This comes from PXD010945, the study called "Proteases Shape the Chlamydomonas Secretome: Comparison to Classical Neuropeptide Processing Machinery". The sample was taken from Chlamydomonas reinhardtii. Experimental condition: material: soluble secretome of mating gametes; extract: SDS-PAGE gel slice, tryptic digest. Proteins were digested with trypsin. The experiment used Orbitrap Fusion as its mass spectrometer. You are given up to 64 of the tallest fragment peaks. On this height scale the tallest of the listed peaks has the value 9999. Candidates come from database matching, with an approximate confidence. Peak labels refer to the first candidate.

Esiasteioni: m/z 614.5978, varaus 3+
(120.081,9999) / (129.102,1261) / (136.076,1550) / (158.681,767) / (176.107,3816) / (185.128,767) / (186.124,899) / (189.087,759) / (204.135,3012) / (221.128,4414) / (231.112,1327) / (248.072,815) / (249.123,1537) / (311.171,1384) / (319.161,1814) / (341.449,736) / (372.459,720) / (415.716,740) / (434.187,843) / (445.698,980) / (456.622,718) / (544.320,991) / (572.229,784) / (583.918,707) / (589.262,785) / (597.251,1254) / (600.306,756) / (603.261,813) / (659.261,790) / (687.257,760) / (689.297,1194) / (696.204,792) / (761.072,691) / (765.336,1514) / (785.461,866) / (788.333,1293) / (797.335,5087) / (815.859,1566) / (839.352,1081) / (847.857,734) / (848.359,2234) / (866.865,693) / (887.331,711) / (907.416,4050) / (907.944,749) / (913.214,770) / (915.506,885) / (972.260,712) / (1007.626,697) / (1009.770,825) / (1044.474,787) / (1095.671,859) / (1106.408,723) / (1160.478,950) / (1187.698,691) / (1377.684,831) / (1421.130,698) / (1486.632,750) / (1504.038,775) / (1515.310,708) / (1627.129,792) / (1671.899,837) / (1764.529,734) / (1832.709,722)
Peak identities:
204.135,y2
319.161,y3
434.187,y4
597.251,y5
907.416,y8
1044.474,y9
689.297,y11^2+
797.335,y13^2+
847.857,y14^2+
249.123,b2
129.102,y1-H2O
186.124,y2-H2O
445.698,y8-NH3^2+
765.336,y13-CH4SO^2+
788.333,y13-H2O^2+
815.859,y14-CH4SO^2+
839.352,y14-NH3^2+
231.112,b2-H2O
221.128,a2
189.087,internal-TS
311.171,internal-PNV
589.262,internal-PNVYD
120.081,F immonium
136.076,Y immonium
Interpretation: FTSEM[Oxidation]WHPNVYDDGK
Reliability: almost certain, 99%
Share of listed intensity explained: 58%; Backbone bonds with an ion: 9 of 14; Protein match: E2 ubiquitin-conjugating enzyme (CHLRE_12g546650v5, A8IYA3); Organism: Chlamydomonas reinhardtii; Residues the ladder does not order: S3-E4, M5-W6, P8-V10, G14-K15